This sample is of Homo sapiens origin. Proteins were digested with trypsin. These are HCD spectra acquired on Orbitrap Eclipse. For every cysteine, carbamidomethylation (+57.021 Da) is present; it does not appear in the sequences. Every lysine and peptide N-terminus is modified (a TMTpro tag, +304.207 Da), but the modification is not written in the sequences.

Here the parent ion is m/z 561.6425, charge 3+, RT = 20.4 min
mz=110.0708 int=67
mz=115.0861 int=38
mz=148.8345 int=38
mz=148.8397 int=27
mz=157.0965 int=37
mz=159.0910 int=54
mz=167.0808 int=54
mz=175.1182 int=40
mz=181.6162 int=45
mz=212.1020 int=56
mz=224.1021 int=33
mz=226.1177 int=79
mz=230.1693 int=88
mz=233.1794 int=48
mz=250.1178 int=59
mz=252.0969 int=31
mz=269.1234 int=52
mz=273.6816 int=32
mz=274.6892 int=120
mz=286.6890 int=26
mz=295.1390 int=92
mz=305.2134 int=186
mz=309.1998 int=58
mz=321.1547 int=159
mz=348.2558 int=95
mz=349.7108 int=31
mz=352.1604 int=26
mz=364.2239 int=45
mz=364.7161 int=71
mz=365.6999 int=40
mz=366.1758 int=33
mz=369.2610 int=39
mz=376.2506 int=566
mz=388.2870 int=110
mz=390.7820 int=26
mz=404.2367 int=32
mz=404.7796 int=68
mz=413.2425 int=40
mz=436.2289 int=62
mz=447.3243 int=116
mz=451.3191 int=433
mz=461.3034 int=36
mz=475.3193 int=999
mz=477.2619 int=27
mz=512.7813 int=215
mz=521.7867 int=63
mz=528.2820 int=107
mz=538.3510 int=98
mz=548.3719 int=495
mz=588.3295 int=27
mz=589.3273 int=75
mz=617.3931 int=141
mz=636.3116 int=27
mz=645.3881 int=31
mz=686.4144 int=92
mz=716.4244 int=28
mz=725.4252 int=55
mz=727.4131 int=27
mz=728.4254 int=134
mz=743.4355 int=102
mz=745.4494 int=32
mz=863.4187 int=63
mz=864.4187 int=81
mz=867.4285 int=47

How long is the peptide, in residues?
10 amino acid residues.

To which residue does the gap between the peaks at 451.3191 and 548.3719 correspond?
The residue mass of proline (P) is 97.0528, which matches the gap of 97.0528.

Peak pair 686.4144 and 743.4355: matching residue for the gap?
gap=57.0211; residue=glycine (G); residue mass=57.0215

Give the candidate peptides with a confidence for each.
{"AVPNGPQS(ph)PK": 0.99}

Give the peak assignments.
212.10 = PN internal; 226.12 = PQ internal; 269.12 = PNG internal; 274.69 = y2^2; 305.21 = whole tag; 309.20 = y3-H3PO4^2; 348.26 = a1; 366.18 = PNGP internal; 376.25 = b1; 447.32 = a2; 451.32 = y1; 475.32 = b2; 548.37 = y2; 617.39 = y3-H3PO4; 686.41 = b4; 725.43 = b5-H2O; 743.44 = b5; 745.45 = y4-H3PO4

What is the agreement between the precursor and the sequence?
Theoretical m/z 561.6423; mass error +0.4 ppm.

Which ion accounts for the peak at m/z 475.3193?
Peak m/z 475.3193 -> b2: the first 2 residues (AV), charge 1+.

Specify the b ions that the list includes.
b1, b2, b4 and b5.

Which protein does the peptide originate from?
Formin-binding protein 1 (FNBP1, Q96RU3), residues 352 to 361.